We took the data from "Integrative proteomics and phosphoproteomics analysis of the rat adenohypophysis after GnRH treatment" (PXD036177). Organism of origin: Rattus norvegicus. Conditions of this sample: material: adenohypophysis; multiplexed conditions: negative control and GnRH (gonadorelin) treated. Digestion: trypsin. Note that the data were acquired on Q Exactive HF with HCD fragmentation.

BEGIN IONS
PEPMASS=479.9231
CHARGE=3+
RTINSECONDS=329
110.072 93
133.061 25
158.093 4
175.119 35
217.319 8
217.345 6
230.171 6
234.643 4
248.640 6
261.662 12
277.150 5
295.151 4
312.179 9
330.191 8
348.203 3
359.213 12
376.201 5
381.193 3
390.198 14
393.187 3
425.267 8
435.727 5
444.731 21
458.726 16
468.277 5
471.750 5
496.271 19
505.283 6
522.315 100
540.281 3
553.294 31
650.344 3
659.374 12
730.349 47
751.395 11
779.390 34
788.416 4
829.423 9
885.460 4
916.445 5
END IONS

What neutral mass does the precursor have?
First m/z − 1.00728, then × 3: 1436.747 Da.

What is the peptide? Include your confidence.
[TMT6plex]-EHGPEHPLHR - near certain

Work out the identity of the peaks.
175.119 is y1; 312.179 is y2; 425.267 is y3; 522.315 is y4; 261.662 is y4 2+; 659.374 is y5; 330.191 is y5 2+; 788.416 is y6; 885.460 is y7; 471.750 is y8 2+; 540.281 is y9 2+; 359.213 is b1; 496.271 is b2; 248.640 is b2 2+; 553.294 is b3; 277.150 is b3 2+; 650.344 is b4; 779.390 is b5; 390.198 is b5 2+; 916.445 is b6; 458.726 is b6 2+; 158.093 is y1-NH3; 295.151 is y2-NH3; 505.283 is y4-NH3; 381.193 is b5-H2O 2+; 468.277 is a2; 751.395 is a5; 348.203 is internal HPL; 110.072 is immonium H; 230.171 is cleaved tag

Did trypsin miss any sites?
No missed sites.

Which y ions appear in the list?
y1, y2, y3, y4, y5, y6, y7, y8 and y9.

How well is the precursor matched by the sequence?
m/z calculated: 479.9231. Resulting error: -0.1 ppm.

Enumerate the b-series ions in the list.
b1, b2, b3, b4, b5 and b6.